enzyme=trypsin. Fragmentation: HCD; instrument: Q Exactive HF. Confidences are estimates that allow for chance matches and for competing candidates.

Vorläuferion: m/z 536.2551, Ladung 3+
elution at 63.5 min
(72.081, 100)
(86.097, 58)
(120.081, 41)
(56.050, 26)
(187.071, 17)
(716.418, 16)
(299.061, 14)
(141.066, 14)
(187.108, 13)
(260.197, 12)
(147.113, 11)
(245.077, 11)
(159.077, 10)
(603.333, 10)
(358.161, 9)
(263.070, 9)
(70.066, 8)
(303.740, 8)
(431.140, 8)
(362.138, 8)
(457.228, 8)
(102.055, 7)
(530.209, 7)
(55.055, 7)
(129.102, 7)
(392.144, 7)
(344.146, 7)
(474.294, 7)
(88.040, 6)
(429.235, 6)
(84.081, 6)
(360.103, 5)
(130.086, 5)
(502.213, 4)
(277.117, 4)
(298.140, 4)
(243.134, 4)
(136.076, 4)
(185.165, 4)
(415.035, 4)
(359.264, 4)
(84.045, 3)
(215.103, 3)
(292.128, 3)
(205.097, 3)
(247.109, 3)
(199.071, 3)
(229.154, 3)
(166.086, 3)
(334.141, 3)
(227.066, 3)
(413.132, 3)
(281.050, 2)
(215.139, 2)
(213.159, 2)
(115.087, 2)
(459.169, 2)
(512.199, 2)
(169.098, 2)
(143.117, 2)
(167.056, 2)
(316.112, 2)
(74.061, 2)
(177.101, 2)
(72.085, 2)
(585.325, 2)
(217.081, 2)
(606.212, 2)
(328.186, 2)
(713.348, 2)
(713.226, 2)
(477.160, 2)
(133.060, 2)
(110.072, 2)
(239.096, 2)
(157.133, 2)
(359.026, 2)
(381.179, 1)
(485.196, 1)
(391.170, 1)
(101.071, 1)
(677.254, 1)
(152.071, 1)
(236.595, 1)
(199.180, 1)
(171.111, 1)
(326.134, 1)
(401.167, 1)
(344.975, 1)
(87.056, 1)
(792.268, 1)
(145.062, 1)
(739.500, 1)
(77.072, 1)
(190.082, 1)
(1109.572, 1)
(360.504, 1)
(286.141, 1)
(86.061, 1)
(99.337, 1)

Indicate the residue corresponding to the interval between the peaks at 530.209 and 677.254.
Gap: 147.045 | Match: methionine (M) with oxidation | Residue mass: 147.035

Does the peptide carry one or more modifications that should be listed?
Yes - oxidation on M6.

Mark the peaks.
72.081 V immonium | 86.097 L/I immonium | 187.071 b2 | 716.418 y6 | 187.108 internal DV-CO | 260.197 y2 | 147.113 y1 | 245.077 internal DE | 159.077 a2 | 603.333 y5 | 358.161 internal LED | 263.070 internal M(+15.99)D | 431.140 b4 | 362.138 internal DVM(+15.99) | 457.228 internal DVLE | 102.055 E immonium | 530.209 b5 | 129.102 y1-H2O | 344.146 internal EDV | 474.294 y4 | 88.040 D immonium | 84.081 K-NH3 immonium | 360.103 internal DED | 130.086 y1-NH3 | 502.213 a5 | 243.134 internal LE | 185.165 internal VL-CO | 359.264 y3 | 84.045 E-H2O immonium | 215.103 internal DV | 247.109 internal VM(+15.99) | 227.066 internal DE-H2O | 413.132 b4-H2O | 215.139 internal LE-CO | 213.159 internal VL | 459.169 internal DEDV | 512.199 b5-H2O | 316.112 b3 | 74.061 y1^2 | 585.325 y5-H2O | 217.081 internal DE-CO | 328.186 internal DVL | 677.254 b6 | 326.134 internal EDV-H2O | 792.268 b7

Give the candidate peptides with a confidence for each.
  ADEDVM(+15.99)DVLEDVIK (prob. 99%)